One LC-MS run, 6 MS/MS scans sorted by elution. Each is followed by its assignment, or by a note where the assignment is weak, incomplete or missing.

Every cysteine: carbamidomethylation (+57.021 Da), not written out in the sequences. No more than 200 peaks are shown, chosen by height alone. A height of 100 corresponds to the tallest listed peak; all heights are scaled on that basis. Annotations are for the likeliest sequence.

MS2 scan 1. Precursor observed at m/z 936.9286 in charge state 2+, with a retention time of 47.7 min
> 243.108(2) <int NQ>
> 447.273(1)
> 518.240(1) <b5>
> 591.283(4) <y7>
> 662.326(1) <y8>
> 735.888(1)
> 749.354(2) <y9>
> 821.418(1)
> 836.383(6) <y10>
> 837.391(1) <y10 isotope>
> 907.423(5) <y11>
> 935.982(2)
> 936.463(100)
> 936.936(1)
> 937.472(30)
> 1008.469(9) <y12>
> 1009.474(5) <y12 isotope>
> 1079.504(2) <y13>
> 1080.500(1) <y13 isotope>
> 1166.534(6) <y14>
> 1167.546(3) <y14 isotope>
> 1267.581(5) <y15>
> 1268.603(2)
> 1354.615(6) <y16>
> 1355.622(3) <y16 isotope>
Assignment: FGANQSTSATASSAGGASSGR via the M+1 peak, probability 85%; FGVSQSTSATASSAGGASSGR, probability 10%
The evidence is split between these peptides.
PTMs: none
Explained intensity: 30%
Observed mass: 1871.843 Da (M+1 peak)
Stretches of unproven order: F1-Q5, G15-R21

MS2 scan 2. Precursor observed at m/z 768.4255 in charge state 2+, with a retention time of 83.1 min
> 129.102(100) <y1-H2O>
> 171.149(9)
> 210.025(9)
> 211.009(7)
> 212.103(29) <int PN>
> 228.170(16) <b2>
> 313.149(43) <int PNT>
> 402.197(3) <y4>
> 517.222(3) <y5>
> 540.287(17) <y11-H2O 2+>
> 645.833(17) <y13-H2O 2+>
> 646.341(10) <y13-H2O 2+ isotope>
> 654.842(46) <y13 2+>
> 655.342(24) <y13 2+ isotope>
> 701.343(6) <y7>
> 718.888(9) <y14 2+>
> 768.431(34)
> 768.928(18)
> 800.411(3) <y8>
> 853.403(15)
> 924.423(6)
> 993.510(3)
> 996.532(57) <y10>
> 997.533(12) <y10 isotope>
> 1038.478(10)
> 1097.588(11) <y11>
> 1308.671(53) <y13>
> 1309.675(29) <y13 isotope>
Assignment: VKPNTPVVAIDTN[Ammonia-loss]GK, probability 70%; another sequence or form, probability 30%
Observed mass: 1534.836 Da

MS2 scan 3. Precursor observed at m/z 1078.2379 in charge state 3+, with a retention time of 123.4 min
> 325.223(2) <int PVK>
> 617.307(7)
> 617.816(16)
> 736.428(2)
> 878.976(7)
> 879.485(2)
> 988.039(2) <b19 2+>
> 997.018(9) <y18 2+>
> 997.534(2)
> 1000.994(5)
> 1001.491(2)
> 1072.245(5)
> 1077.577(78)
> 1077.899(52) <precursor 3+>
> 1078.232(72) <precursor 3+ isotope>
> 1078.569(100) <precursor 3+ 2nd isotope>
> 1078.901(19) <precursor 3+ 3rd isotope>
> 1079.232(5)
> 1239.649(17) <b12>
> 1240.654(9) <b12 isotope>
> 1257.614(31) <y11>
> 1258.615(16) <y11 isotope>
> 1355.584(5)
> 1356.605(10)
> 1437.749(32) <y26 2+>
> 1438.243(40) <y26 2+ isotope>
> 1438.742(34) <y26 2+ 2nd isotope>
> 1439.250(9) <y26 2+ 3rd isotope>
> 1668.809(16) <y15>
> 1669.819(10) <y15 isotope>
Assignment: ATGKPLTQVDEVPVKPSNIPNEPYSPTQPK via the M+1 peak, probability 60%; another sequence or form, probability 40%
Observed mass: 3231.692 Da (M+1 peak)

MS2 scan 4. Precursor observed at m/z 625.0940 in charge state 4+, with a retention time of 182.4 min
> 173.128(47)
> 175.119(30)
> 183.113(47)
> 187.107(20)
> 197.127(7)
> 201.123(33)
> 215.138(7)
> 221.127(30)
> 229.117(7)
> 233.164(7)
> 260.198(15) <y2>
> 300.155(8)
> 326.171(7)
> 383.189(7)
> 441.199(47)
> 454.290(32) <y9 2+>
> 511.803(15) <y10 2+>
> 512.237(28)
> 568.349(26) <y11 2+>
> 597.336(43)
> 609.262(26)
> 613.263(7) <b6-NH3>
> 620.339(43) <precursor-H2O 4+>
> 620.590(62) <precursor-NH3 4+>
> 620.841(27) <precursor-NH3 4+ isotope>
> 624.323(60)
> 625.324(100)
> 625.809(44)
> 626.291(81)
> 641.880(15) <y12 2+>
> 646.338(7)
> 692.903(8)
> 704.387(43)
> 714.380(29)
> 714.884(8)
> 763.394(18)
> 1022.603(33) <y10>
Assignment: QSNSNVKGGQLTFLDGGHLAVLLK via the M+1 peak, probability 45%; QSNSTIKGGQLTFLDGGHLAVLLK, probability 10%; another sequence or form, probability 45%
The evidence is split between these peptides.
Observed mass: 2496.347 Da (M+1 peak)

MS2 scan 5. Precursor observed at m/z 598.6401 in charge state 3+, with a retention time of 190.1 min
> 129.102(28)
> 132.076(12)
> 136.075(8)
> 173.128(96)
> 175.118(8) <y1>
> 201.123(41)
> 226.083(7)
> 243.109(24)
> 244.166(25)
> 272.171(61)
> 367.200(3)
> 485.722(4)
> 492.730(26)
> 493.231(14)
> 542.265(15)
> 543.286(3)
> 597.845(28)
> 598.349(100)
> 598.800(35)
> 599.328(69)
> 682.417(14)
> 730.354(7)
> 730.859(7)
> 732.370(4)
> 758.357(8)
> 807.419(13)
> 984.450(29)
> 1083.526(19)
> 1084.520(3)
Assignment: LVESGHSVVVVEHDMR via the M+1 peak, probability 30%; KTDQLFSSAADGPLSTR, probability 10%; RELADTSVNVMYAAPR via the M+1 peak, probability 5%; another sequence or form, probability 55%
The evidence is split between these peptides.
Observed mass: 1792.898 Da (M+1 peak)

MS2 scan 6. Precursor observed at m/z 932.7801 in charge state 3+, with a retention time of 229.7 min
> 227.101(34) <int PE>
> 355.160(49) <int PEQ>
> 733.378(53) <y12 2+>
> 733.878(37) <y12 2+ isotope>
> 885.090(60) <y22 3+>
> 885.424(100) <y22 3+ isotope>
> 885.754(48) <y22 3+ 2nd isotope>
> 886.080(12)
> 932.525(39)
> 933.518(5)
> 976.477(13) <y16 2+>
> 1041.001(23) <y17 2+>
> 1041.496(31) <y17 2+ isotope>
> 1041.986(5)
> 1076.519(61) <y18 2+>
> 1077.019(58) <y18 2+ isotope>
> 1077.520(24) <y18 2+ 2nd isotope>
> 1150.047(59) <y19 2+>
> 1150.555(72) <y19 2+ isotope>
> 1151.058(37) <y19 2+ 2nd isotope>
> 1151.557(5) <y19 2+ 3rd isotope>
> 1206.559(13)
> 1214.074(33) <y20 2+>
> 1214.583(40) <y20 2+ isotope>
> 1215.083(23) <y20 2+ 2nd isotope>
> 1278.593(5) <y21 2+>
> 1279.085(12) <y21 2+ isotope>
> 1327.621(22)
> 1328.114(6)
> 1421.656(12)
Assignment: AAPEQFAEELEDVRWGQFSLETSR via the M+1 peak, probability 90%
PTMs: none
Explained intensity: 89%
Observed mass: 2795.318 Da (M+1 peak)
Stretches of unproven order: E9-D12, V13-R24

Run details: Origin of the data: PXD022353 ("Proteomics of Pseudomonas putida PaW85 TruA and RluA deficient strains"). Species: Pseudomonas putida KT2440. Proteolysis was carried out with trypsin. Acquired on LTQ Orbitrap XL.